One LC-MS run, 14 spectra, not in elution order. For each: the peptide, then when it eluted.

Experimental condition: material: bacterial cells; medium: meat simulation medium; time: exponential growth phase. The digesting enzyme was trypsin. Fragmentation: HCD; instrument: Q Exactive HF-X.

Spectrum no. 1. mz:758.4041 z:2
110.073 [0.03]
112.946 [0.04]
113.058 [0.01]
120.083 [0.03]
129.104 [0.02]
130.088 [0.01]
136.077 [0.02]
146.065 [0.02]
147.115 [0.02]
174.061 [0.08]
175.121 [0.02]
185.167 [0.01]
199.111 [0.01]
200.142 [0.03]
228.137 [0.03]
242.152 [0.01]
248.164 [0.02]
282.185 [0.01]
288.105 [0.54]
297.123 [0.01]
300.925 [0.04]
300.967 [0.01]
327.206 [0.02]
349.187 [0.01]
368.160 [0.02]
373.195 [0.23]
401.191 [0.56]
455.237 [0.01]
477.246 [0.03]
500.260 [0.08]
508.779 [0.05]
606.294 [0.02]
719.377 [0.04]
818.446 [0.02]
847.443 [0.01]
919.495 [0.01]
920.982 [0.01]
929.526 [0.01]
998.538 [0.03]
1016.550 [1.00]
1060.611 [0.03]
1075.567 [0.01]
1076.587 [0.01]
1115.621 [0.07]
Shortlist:
1) (+42.01)-MNLVPTVIEQSSR (near certain)
Annotated peaks: {"y9": 1016.550, "b3": 401.191, "b2": 288.105, "a3": 373.195, "b1": 174.061, "b4": 500.260, "y10": 1115.621, "y9(2+)": 508.779, "y6": 719.377, "int(NL-28)": 200.142, "y9-18": 998.538, "int(NL)": 228.137, "y4": 477.246, "a1": 146.065, "y5": 606.294, "y7": 818.446, "int(NLV)": 327.206, "y1": 175.121, "y3": 349.187, "int(PT)": 199.111, "y8": 919.495}
RT: 63.2 min

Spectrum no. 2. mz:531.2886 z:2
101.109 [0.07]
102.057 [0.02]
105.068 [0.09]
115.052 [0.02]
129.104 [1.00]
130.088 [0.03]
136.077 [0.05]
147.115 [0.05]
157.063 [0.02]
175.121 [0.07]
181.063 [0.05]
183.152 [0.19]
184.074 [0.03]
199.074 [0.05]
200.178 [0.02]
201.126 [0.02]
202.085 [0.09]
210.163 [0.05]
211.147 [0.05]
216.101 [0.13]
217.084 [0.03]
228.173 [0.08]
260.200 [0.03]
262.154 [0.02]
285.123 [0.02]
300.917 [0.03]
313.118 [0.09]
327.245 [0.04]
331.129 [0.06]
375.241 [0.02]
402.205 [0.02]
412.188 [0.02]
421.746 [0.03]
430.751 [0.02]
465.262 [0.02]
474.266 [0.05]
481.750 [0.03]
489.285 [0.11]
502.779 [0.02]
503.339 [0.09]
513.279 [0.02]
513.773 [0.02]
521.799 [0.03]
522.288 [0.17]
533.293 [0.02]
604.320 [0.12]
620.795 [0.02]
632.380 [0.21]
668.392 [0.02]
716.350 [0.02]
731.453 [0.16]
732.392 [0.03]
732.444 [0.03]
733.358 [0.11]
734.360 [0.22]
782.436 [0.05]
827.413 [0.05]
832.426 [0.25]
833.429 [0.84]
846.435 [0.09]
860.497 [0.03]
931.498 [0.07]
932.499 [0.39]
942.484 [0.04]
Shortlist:
1) GGSEVESLRK (near certain)
Annotated peaks: {"y1-18": 129.104, "y5": 632.380, "precursor-18(2+)": 522.288, "y6": 731.453, "y4": 503.339, "b4-18": 313.118, "b3": 202.085, "immonium K": 101.109, "b4": 331.129, "y1": 147.115, "y8(2+)": 474.266, "b3-18": 184.074, "y7-18(2+)": 421.746, "y7": 860.497, "y1-17": 130.088, "immonium E": 102.057, "y9(2+)": 502.779, "b2": 115.052, "y8-18(2+)": 465.262, "b5-18": 412.188, "y7(2+)": 430.751}
Probably mixed in: KVVEDNLSR, charge 2, m/z 530.30; its peaks: y1 175.121, b2 228.173, y2 262.154, b3 327.245, y3 375.241, y4 489.285, y6 733.358, y7 832.426, y8 931.498
RT: 25.9 min

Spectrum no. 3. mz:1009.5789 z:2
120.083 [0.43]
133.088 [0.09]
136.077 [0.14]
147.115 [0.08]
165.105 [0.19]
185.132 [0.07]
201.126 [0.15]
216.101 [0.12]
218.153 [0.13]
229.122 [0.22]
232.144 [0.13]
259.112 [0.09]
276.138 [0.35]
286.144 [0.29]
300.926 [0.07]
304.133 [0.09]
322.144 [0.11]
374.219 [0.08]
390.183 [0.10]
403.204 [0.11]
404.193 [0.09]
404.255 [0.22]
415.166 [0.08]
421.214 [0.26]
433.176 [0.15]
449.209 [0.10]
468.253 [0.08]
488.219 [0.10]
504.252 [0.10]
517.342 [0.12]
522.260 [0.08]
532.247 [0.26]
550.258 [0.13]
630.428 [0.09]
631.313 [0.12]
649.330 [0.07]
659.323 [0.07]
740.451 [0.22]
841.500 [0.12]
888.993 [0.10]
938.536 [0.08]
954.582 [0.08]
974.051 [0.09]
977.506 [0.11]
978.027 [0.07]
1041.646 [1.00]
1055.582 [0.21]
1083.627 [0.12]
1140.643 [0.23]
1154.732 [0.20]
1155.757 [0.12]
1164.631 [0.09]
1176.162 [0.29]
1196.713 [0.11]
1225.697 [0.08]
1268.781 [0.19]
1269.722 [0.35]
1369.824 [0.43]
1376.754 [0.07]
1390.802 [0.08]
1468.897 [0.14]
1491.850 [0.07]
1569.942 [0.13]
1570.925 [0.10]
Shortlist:
1) VEGYTVTNLPNSLLLSVAK (near certain)
Annotated peaks: {"y10": 1041.646, "y13": 1369.824, "b3": 286.144, "b5-18": 532.247, "a4": 421.214, "y4": 404.255, "b2": 229.122, "y11": 1154.732, "y12": 1268.781, "a2": 201.126, "immonium Y": 136.077, "y14": 1468.897, "y15": 1569.942, "b5": 550.258, "y2": 218.153, "int(TN)": 216.101, "y5": 517.342, "b6-18": 631.313, "b9": 977.506, "int(GYT)": 322.144, "b4": 449.209, "int(GYT-18)": 304.133, "y6": 630.428, "a5": 522.260, "y1": 147.115, "b6": 649.330}
RT: 61.4 min

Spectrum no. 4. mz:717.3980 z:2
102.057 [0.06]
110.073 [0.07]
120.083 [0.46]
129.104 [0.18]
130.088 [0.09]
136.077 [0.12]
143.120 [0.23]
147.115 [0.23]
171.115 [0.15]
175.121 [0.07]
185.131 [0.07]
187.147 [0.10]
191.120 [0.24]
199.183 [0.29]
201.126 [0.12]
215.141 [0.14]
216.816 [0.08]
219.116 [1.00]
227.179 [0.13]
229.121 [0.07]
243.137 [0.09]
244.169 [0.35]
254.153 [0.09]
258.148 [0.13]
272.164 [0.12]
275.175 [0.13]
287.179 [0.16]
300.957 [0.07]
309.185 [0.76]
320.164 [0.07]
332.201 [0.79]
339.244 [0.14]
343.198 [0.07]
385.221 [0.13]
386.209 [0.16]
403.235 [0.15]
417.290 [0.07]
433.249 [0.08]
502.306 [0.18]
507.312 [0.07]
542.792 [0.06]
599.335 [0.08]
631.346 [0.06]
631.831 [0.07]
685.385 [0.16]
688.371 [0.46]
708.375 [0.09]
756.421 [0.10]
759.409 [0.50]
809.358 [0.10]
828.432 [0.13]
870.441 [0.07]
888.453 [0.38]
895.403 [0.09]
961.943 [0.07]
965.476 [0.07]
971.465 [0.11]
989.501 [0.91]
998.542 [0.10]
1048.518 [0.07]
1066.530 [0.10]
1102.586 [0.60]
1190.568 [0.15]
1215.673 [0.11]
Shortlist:
1) FAILTEAGEVQQK (near certain)
Annotated peaks: {"b2": 219.116, "y9": 989.501, "b3": 332.201, "y10": 1102.586, "y7": 759.409, "immonium F": 120.083, "y6": 688.371, "y8": 888.453, "int(IL-28)": 199.183, "a2": 191.120, "y1": 147.115, "y1-18": 129.104, "y4": 502.306, "y3-17": 386.209, "y3": 403.235, "int(LT)": 215.141, "y2": 275.175, "int(IL)": 227.179, "y2-17": 258.148, "int(EV-28)": 201.126, "y11": 1215.673, "int(LT-28)": 187.147, "y1-17": 130.088, "y11-18(2+)": 599.335, "y8-18": 870.441, "int(AI)": 185.131, "int(EV)": 229.121, "immonium E": 102.057, "y10-18(2+)": 542.792, "y5": 631.346}
RT: 48.3 min

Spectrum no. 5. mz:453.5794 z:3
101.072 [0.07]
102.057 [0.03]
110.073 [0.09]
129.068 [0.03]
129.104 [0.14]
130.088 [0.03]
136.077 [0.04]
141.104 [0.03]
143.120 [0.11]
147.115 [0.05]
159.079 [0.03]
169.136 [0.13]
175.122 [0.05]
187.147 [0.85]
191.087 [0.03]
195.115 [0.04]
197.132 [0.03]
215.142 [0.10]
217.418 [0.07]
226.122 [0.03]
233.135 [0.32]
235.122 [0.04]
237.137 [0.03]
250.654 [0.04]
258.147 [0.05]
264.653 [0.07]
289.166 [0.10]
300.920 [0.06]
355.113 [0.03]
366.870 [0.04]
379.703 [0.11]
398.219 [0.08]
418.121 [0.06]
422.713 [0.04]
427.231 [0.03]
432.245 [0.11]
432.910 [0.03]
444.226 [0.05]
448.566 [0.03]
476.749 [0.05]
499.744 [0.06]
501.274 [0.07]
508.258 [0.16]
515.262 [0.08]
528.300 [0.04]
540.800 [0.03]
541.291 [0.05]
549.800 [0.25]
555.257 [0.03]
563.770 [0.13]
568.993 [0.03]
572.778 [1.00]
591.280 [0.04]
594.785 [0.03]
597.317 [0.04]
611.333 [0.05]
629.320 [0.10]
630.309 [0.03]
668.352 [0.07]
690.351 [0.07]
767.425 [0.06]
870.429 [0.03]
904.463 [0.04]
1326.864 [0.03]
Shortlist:
1) M(+15.99)LPPHVANAHQK (near certain)
Annotated peaks: {"a2": 233.135, "y10(2+)": 549.800, "y1-18": 129.104, "precursor-64(3+)": 432.245, "immonium H": 110.073, "y6": 668.352, "y9(2+)": 501.274, "immonium Q": 101.072, "y7": 767.425, "y2-17": 258.147, "y10-17(2+)": 541.291, "y1": 147.115, "y5": 597.317, "y10(3+)": 366.870, "b5-64": 528.300, "b2-64": 197.132, "y1-17": 130.088}
RT: 22.3 min

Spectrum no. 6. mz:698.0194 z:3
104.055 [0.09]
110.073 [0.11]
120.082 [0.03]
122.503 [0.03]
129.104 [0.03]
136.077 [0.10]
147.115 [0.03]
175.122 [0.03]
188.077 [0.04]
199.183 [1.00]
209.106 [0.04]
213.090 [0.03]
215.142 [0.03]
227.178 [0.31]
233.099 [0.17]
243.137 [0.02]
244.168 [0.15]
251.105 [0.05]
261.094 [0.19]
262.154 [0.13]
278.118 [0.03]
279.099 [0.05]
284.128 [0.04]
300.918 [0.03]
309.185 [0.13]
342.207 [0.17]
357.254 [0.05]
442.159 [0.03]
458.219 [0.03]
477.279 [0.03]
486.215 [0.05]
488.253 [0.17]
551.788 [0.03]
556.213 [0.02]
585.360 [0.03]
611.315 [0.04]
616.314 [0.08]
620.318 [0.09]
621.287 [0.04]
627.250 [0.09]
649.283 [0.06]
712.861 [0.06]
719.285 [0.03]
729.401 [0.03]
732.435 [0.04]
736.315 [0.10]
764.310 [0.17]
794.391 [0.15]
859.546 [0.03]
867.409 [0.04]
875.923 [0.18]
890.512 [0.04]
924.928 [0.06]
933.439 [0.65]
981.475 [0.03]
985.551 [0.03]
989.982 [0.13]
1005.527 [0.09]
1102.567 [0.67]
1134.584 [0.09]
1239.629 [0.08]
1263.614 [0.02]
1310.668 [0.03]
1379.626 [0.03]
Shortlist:
1) LLDYYNAHPEFIQPESR (near certain)
Annotated peaks: {"a2": 199.183, "y9": 1102.567, "y15(2+)": 933.439, "b2": 227.178, "y14(2+)": 875.923, "b3": 342.207, "y4": 488.253, "y13(2+)": 794.391, "y16(2+)": 989.982, "y2": 262.154, "immonium H": 110.073, "immonium Y": 136.077, "y10(2+)": 620.318, "y5": 616.314, "y10": 1239.629, "y15-17(2+)": 924.928, "y12(2+)": 712.861, "int(DY-28)": 251.105, "int(YNAH)": 486.215, "int(DY)": 279.099, "y10-18(2+)": 611.315, "y14-17(2+)": 867.409, "int(AH)": 209.106, "y9(2+)": 551.788, "immonium F": 120.082, "int(YN)": 278.118, "y6": 729.401, "y1": 175.122, "y16-17(2+)": 981.475, "y11": 1310.668, "int(DYYN)": 556.213}
Probably mixed in: MEEDGTFEVLPK, charge 2, m/z 697.84; its peaks: y1 147.115, y2 244.168, b2 261.094, y3 357.254, y6 732.435, y8 890.512, y10 1134.584
RT: 48.7 min

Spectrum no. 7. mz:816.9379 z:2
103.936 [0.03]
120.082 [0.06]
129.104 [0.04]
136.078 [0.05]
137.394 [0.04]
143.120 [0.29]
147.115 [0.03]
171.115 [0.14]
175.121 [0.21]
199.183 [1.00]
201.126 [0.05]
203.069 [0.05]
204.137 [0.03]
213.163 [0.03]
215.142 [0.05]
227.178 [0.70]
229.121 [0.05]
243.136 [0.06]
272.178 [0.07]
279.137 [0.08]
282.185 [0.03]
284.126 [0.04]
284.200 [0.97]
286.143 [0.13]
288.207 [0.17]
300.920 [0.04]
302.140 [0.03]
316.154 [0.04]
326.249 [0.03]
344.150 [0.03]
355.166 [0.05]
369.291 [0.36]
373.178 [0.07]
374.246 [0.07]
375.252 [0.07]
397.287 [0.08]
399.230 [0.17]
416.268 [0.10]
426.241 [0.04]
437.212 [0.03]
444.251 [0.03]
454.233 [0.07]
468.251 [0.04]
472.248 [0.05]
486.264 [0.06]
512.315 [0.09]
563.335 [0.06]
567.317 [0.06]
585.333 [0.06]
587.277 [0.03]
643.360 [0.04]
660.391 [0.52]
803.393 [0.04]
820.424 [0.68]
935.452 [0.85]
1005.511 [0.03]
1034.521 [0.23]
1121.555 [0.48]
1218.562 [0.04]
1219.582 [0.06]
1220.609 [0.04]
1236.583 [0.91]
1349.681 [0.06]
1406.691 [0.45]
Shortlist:
1) LLGIDSVDC(+57.02)PFQLR (near certain)
Annotated peaks: {"a2": 199.183, "b3": 284.200, "y10": 1236.583, "y7": 935.452, "b2": 227.178, "y6": 820.424, "y5": 660.391, "y9": 1121.555, "y12": 1406.691, "a4": 369.291, "int(LG-28)": 143.120, "y8": 1034.521, "y1": 175.121, "int(LGID)": 399.230, "y2": 288.207, "int(LG)": 171.115, "int(GID)": 286.143, "y3": 416.268, "b5": 512.315, "b4": 397.287, "int(GIDS)": 373.178, "y11": 1349.681, "immonium F": 120.082, "y4": 563.335, "int(ID)": 229.121, "int(DS)": 203.069, "int(ID-28)": 201.126, "int(IDS)": 316.154, "int(DSV-18)": 284.126, "y10-18": 1218.562, "y5-17": 643.360, "y6-17": 803.393, "int(DSV)": 302.140}
RT: 59.0 min

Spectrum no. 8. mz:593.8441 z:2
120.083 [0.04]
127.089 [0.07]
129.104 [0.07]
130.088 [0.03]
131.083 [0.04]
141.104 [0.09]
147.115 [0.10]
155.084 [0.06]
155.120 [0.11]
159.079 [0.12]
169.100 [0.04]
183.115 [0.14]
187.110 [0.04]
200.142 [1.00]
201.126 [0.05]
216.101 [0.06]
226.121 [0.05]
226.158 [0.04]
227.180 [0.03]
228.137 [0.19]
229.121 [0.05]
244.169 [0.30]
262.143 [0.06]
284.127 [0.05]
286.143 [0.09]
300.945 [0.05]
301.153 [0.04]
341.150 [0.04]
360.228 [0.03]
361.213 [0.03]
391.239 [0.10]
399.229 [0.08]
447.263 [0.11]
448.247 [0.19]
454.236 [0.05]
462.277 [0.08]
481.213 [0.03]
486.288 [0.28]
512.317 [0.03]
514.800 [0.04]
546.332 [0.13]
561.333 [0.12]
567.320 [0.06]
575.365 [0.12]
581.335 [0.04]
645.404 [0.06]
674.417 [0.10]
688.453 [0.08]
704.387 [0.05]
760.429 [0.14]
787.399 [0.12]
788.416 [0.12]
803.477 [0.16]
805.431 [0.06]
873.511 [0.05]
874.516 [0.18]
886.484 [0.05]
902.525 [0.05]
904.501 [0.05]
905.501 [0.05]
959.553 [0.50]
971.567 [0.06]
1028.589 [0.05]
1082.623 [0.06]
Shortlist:
1) NIGDIIISVDK (near certain)
Annotated peaks: {"a2": 200.142, "y9": 959.553, "y4": 448.247, "b2": 228.137, "y5": 561.333, "y1": 147.115, "y6": 674.417, "int(IGD)": 286.143, "int(IGDI)": 399.229, "y1-18": 129.104, "y2": 262.143, "y8": 902.525, "y1-17": 130.088, "y3": 361.213}
Probably mixed in: TGGPADILAFPK, charge 2, m/z 593.84; its peaks: b2 159.079, b3 216.101, y2 244.169, y3 391.239, y4 462.277, y5 575.365, y6 688.453, y7 803.477, y8 874.516, y9 971.567, y10 1028.589
RT: 54.5 min

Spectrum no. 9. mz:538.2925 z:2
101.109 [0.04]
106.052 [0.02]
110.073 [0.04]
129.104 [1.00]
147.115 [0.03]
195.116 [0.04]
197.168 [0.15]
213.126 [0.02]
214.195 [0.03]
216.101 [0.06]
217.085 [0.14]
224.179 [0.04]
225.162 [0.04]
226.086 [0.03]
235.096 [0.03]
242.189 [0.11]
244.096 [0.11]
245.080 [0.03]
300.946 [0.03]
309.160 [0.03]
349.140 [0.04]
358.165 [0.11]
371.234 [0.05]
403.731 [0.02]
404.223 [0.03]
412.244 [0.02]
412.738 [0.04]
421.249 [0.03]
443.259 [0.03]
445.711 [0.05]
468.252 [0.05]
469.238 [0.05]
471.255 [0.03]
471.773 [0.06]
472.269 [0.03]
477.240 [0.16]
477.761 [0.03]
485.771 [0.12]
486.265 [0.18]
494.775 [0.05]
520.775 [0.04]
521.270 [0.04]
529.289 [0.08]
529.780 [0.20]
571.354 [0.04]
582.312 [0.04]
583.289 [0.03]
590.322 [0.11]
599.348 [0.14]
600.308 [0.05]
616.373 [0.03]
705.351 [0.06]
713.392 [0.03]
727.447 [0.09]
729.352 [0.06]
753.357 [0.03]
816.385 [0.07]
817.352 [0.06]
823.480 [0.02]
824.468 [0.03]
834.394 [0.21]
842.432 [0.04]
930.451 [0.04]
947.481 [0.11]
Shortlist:
1) KIEDIKNES (near certain)
Annotated peaks: {"y7": 834.394, "precursor-17(2+)": 529.780, "b4": 486.265, "y4": 477.240, "b5": 599.348, "y2-18": 217.085, "b8(2+)": 485.771, "int(NE)": 244.096, "y8": 947.481, "b2": 242.189, "y5": 590.322, "int(IED)": 358.165, "b6": 727.447, "precursor-18(2+)": 529.289, "y7-18": 816.385, "y6": 705.351, "int(NE-28)": 216.101, "b4-18": 468.252, "b4-17": 469.238, "b3": 371.234, "b7-17(2+)": 412.738, "a5": 571.354, "y3": 349.140, "y8-17": 930.451, "a1": 101.109, "b2-17": 225.162, "b2-18": 224.179, "int(NE-18)": 226.086, "y2": 235.096, "b7-17": 824.468, "a2": 214.195, "int(ED)": 245.080, "b7(2+)": 421.249, "int(IEDI)": 471.255, "b7-18(2+)": 412.244, "y1": 106.052, "b7-18": 823.480}
RT: 25.4 min

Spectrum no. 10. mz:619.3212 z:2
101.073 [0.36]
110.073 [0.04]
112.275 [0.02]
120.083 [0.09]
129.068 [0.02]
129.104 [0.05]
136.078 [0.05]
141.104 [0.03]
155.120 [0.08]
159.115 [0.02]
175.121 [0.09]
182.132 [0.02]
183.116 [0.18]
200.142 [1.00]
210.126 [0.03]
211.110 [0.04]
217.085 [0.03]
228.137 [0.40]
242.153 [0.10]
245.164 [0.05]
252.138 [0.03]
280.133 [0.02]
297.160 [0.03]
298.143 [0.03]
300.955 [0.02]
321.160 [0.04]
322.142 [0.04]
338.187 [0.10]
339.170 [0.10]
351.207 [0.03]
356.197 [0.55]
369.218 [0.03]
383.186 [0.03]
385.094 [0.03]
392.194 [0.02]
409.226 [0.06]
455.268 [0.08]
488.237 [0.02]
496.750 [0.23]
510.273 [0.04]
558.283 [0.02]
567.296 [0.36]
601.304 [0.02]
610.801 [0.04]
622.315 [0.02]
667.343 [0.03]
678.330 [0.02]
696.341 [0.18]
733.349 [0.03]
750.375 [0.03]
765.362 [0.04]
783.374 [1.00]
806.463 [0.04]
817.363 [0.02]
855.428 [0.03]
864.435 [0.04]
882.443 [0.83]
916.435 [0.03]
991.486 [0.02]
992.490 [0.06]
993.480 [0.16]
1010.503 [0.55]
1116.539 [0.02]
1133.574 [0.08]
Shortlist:
1) NLQVSEGTAYR (near certain)
Annotated peaks: {"a2": 200.142, "y7": 783.374, "y8": 882.443, "y9": 1010.503, "b3": 356.197, "b2": 228.137, "y5": 567.296, "immonium Q": 101.073, "y9-18(2+)": 496.750, "y6": 696.341, "y9-17": 993.480, "b3-17": 339.170, "y2": 338.187, "int(LQ)": 242.153, "y1": 175.121, "b4": 455.268, "y3": 409.226, "y9-18": 992.490, "immonium Y": 136.078, "y4": 510.273, "y2-17": 321.160, "precursor-17(2+)": 610.801, "b2-17": 211.110, "y8-18": 864.435, "y7-18": 765.362, "b2-18": 210.126, "int(SE)": 217.085, "y7-18(2+)": 383.186, "y6-18": 678.330, "y3-17": 392.194}
RT: 35.3 min

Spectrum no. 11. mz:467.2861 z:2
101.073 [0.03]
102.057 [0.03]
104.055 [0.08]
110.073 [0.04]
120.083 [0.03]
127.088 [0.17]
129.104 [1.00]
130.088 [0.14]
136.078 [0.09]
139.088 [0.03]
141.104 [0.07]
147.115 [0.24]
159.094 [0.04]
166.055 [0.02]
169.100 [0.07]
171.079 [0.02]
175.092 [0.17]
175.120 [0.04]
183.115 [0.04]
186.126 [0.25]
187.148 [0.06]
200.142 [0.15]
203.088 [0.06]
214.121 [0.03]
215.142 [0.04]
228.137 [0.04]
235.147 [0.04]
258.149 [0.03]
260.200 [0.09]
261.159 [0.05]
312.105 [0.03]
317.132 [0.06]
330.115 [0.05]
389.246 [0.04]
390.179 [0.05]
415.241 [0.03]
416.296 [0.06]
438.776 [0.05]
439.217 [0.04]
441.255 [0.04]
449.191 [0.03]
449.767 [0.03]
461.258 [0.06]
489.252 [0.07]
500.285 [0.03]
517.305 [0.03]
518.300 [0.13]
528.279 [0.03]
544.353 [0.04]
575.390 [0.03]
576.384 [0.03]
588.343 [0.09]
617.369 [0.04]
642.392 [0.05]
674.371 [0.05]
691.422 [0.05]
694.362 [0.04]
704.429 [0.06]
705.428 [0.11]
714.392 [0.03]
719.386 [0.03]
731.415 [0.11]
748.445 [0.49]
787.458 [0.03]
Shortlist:
1) GKGFQGVIK (near certain)
Annotated peaks: {"y1-18": 129.104, "y7": 748.445, "b2": 186.126, "y1": 147.115, "y1-17": 130.088, "y7-17": 731.415, "y2": 260.200, "b2-17": 169.100, "y4": 416.296, "int(KGFQ)": 461.258, "y6": 691.422, "b7": 674.371, "y8(2+)": 438.776, "y5": 544.353, "immonium F": 120.083, "immonium Q": 101.073, "b8": 787.458}
Probably mixed in: ESMAQLEK, charge 2, m/z 468.23; its peaks: y3 389.246, y4 517.305, y5 588.343, y6 719.386
RT: 32.7 min

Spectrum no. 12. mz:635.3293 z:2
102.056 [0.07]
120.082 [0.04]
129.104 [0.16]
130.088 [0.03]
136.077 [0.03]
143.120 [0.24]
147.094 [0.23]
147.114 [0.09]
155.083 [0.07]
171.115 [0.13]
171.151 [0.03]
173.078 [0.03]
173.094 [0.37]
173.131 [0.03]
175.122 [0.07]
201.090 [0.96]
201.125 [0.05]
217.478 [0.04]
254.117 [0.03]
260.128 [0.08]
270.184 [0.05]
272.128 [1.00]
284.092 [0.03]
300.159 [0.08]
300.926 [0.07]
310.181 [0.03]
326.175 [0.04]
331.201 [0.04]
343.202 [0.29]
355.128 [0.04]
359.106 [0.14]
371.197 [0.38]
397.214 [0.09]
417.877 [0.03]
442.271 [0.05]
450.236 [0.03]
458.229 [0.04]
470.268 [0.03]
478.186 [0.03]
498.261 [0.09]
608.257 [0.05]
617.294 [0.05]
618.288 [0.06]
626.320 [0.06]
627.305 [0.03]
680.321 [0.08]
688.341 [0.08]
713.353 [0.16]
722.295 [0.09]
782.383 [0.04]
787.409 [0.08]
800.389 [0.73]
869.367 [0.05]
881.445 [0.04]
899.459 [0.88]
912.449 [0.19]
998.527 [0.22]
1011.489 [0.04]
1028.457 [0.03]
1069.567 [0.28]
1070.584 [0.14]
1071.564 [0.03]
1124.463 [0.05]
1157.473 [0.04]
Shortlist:
1) AEAVVSSQTSYK (near certain)
Annotated peaks: {"b3": 272.128, "b2": 201.090, "y8": 899.459, "y7": 800.389, "b4": 371.197, "a2": 173.094, "a4": 343.202, "y10": 1069.567, "int(AV-28)": 143.120, "y9": 998.527, "y1-18": 129.104, "y6": 713.353, "int(AV)": 171.115, "y4": 498.261, "y1": 147.114, "y3": 397.214, "int(EAV)": 300.159, "immonium E": 102.056, "y5": 626.320, "a5": 442.271, "int(AVV)": 270.184, "y8-18": 881.445, "y7-18": 782.383, "y1-17": 130.088, "immonium Y": 136.077, "y2": 310.181, "b5": 470.268, "y8(2+)": 450.236, "b3-18": 254.117}
RT: 30.1 min

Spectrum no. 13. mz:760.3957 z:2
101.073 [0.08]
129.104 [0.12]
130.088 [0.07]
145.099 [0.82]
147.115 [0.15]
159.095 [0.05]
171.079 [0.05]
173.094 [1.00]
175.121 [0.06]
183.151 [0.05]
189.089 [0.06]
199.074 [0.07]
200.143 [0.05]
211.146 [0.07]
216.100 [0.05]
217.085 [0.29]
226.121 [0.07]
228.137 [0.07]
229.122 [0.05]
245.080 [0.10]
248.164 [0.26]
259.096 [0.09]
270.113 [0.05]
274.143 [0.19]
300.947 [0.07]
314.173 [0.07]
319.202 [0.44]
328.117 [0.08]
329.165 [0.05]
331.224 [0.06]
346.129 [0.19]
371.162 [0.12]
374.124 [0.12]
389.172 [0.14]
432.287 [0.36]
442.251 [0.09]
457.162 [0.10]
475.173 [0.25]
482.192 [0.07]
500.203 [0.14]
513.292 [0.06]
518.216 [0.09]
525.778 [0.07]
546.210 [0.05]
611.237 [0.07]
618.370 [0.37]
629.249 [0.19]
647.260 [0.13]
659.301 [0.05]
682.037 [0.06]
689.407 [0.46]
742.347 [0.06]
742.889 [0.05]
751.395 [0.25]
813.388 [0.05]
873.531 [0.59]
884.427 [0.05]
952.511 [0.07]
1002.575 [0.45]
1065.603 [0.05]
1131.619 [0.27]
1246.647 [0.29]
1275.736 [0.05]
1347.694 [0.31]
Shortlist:
1) TATDEEIAAWLATK (near certain)
Annotated peaks: {"b2": 173.094, "a2": 145.099, "y8": 873.531, "y6": 689.407, "y9": 1002.575, "y3": 319.202, "y5": 618.370, "y4": 432.287, "y12": 1347.694, "y11": 1246.647, "int(TD)": 217.085, "y10": 1131.619, "y2": 248.164, "precursor-18(2+)": 751.395, "int(TDEE)": 475.173, "int(TDE)": 346.129, "b6-18": 629.249, "b3": 274.143, "y1": 147.115, "b4": 389.172, "b5-18": 500.203, "b6": 647.260, "b4-18": 371.162, "y1-18": 129.104, "int(DEE)": 374.124, "int(DE)": 245.080, "b5": 518.216, "int(IAAW)": 442.251, "int(EE)": 259.096, "int(TDE-18)": 328.117, "y1-17": 130.088, "int(TD-18)": 199.074, "int(EIA)": 314.173, "int(TD-28)": 189.089, "immonium W": 159.095, "int(AAW)": 329.165}
RT: 56.7 min

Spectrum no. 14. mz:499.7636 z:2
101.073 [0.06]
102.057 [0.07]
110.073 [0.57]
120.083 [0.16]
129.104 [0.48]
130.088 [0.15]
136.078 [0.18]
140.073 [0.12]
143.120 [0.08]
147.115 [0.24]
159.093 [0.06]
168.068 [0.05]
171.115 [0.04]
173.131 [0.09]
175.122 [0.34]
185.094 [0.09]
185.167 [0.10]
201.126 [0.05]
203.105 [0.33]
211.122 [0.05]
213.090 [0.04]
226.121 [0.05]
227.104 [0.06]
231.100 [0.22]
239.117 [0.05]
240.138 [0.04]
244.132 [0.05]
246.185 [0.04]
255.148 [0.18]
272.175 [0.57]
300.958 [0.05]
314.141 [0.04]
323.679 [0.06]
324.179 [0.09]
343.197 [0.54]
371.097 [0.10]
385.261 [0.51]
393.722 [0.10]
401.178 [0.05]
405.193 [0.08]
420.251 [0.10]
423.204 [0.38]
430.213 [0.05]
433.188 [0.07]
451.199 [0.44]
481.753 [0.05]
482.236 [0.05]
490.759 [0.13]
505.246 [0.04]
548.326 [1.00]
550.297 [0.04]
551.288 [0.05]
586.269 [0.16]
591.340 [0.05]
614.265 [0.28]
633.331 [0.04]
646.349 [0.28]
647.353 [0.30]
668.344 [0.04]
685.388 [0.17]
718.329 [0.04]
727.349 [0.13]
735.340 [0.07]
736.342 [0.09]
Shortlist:
1) (-17.03)-QTTHYLPR (near certain)
Annotated peaks: {"y4": 548.326, "y2": 272.175, "immonium H": 110.073, "y5(2+)": 343.197, "y3": 385.261, "b4": 451.199, "a4": 423.204, "y1": 175.122, "int(TT)": 203.105, "b5": 614.265, "y2-17": 255.148, "immonium Y": 136.078, "y5": 685.388, "a5": 586.269, "b6": 727.349, "precursor-18(2+)": 490.759, "y6(2+)": 393.722, "a2": 185.094, "b4-18": 433.188, "immonium Q": 101.073, "int(TH-28)": 211.122, "int(TH)": 239.117, "b2": 213.090, "b3": 314.141}
RT: 35.5 min